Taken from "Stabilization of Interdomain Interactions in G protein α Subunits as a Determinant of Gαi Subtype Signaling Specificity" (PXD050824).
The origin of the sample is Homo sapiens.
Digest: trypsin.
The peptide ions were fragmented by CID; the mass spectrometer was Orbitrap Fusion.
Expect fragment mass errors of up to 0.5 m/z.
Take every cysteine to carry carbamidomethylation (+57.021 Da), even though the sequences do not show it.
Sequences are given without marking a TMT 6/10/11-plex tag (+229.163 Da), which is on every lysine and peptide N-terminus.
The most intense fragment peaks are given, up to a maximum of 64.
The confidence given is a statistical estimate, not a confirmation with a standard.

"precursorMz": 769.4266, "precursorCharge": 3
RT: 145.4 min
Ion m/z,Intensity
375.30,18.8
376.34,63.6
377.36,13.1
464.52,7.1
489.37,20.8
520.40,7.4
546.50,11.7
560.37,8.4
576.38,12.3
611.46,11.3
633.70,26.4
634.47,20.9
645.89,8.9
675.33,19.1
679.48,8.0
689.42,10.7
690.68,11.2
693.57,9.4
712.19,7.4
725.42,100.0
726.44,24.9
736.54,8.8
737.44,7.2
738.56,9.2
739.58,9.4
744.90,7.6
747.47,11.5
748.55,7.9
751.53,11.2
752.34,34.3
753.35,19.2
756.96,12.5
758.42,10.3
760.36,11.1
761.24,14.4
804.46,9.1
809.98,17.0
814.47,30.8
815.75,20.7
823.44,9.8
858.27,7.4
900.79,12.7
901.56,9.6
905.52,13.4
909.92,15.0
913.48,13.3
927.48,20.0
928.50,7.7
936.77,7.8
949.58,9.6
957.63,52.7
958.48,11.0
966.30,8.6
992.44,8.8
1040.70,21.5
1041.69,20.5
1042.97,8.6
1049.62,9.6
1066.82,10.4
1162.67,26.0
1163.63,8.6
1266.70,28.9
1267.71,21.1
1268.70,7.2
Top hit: EVEVQLLPELEEMILHR 90%
Mods: only the fixed ones | Elemental formula: C100[13C]4H173N24[15N]O31S | Monoisotopic mass: 2305.2555 Da | Explained intensity: 17% | Bond coverage: 3 of 16
Labelled peaks:
927.48 y(7)
814.47 b(5)
1066.82 b(16)^2
520.40 y(4)-H2O
560.37 b(8)-H2O^2
633.70 y(10)^2 or b(9)^2
690.68 y(11)^2 or b(10)^2
1040.70 b(7) or y(8)
1266.70 y(10) or b(9)
928.50 y(7)+i